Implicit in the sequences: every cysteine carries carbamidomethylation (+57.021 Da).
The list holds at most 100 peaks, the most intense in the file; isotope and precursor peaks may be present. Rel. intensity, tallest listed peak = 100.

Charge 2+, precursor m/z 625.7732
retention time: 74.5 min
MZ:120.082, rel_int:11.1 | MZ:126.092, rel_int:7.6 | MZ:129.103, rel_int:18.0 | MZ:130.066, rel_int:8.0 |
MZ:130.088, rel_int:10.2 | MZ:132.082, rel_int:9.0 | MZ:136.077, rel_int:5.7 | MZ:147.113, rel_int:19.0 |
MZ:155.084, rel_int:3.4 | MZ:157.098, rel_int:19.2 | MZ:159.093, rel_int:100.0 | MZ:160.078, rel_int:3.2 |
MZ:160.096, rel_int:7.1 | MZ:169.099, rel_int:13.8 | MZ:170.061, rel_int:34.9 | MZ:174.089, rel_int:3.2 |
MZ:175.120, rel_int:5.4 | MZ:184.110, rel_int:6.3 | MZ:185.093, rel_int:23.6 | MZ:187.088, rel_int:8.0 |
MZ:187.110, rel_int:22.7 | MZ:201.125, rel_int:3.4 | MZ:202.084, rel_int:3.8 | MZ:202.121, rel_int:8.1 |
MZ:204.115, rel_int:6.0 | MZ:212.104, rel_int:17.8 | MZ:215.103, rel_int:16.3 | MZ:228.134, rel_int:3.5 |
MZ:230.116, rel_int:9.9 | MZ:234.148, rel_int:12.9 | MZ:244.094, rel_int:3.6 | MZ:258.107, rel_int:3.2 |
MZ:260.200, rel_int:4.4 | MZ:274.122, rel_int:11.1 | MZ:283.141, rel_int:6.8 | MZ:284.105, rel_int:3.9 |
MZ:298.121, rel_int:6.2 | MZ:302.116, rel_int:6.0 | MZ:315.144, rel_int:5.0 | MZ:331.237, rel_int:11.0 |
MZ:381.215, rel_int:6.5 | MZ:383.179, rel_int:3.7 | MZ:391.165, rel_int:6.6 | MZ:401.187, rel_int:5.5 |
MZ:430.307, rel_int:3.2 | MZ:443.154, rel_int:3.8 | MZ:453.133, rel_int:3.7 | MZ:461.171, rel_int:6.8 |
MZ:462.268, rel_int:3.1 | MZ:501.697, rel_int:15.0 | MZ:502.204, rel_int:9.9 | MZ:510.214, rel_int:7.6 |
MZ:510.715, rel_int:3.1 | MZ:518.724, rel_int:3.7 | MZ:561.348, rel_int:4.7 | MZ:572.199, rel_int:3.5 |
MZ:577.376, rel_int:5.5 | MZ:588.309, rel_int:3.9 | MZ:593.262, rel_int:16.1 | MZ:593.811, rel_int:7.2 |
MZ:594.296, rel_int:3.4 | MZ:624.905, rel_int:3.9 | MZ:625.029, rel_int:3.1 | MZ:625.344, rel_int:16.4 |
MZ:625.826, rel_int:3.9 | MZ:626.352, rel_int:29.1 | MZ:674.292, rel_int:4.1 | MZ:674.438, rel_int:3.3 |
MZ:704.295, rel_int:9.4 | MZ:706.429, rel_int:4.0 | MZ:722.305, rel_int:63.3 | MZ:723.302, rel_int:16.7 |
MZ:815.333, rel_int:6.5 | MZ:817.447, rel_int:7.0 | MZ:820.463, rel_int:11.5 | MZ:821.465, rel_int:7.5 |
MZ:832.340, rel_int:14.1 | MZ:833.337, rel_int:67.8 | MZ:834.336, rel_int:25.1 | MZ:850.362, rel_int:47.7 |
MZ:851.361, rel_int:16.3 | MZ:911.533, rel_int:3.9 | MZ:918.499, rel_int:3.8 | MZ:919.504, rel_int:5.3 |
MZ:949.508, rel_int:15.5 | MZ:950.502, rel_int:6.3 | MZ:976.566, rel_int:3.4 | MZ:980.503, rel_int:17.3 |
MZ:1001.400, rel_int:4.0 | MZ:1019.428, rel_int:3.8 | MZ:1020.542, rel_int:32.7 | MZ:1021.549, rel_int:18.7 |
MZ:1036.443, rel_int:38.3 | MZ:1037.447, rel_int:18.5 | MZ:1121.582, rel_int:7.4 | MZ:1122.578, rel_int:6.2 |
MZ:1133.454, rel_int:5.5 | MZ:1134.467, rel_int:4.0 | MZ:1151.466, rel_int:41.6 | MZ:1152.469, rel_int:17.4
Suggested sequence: VDWQEN[-17.0265]DFSK (moderate)
Precursor neutral mass: 1249.532 Da
Interpreted peaks: 120.08: imm. F, 129.10: y1-18, 130.09: y1-17, 147.11: y1, 159.09: imm. W, 160.10: imm. W M+1, 187.11: a2, 215.10: b2, 234.15: y2, 274.12: internal DW-28, 302.12: internal DW, 381.22: y3, 383.18: b3-18, 401.19: b3, 510.21: y8-17^2+, 510.72: y8-17^2+ M+1, 518.72: y8^2+, 593.26: y5, 704.30: y6-18, 722.31: y6, 723.30: y6 M+1, 832.34: y7-18, 833.34: y7-17, 834.34: y7-17 M+1, 850.36: y7, 851.36: y7 M+1, 1019.43: y8-17, 1036.44: y8, 1037.45: y8 M+1, 1133.45: y9-18, 1134.47: y9-18 M+1, 1151.47: y9, 1152.47: y9 M+1

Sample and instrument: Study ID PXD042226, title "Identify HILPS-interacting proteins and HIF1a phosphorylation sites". The analysed material came from Homo sapiens. Sample details: material: RNA pull-down eluate; treatment: bait: biotinylated antisense HILPS RNA (control). Proteins were subjected to digestion with trypsin. Setup: Q Exactive, HCD.